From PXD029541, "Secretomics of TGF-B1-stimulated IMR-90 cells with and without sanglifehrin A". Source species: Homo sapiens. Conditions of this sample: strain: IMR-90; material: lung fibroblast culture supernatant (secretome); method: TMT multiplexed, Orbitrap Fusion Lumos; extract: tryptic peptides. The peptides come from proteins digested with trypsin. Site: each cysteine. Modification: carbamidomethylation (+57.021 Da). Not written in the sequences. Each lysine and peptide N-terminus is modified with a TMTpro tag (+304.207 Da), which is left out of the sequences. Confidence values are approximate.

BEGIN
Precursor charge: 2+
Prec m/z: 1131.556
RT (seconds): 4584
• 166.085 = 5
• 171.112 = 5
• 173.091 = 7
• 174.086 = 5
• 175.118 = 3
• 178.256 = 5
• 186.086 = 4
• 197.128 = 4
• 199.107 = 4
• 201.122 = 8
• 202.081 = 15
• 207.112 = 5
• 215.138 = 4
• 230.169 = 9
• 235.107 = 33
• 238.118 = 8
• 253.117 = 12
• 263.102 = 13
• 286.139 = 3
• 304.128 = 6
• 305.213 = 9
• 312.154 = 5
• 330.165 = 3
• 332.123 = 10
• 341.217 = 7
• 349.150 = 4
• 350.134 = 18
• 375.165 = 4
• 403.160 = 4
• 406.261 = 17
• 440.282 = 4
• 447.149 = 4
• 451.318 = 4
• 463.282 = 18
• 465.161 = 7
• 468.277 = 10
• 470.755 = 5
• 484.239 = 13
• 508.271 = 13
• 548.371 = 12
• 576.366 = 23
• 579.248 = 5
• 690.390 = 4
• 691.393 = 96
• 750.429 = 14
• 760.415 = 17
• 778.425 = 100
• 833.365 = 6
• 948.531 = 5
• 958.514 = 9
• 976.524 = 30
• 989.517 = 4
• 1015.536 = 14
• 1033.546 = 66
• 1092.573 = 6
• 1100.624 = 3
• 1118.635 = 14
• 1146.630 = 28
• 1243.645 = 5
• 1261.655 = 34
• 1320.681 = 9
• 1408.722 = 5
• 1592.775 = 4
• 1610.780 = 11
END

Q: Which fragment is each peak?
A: [(166.085, "y1"), (171.112, "int(GL)"), (173.091, "int(TA)"), (174.086, "int(NS-CO)"), (186.086, "int(AN)"), (197.128, "int(IT-H2O)"), (199.107, "int(PT)"), (202.081, "int(NS)"), (215.138, "int(IT)"), (235.107, "y2-H2O"), (253.117, "y2"), (263.102, "int(DF)"), (286.139, "int(GLD)"), (305.213, "whole tag"), (312.154, "int(DIT-H2O)"), (330.165, "int(DIT)"), (349.150, "y3-H2O"), (350.134, "y3-NH3"), (406.261, "b1"), (463.282, "b2"), (465.161, "int(DFSD)"), (484.239, "int(PTGID)"), (548.371, "a3"), (576.366, "b3"), (691.393, "b4"), (750.429, "a5"), (760.415, "b5-H2O"), (778.425, "b5"), (948.531, "a7"), (958.514, "b7-H2O"), (976.524, "b7"), (1015.536, "b8-H2O"), (1033.546, "b8"), (1118.635, "a9"), (1146.630, "b9"), (1243.645, "b10-H2O"), (1261.655, "b10"), (1408.722, "b11"), (1592.775, "b13-H2O"), (1610.780, "b13")]

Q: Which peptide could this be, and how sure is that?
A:
#1 TGLDSPTGIDFSDITANSF (99%)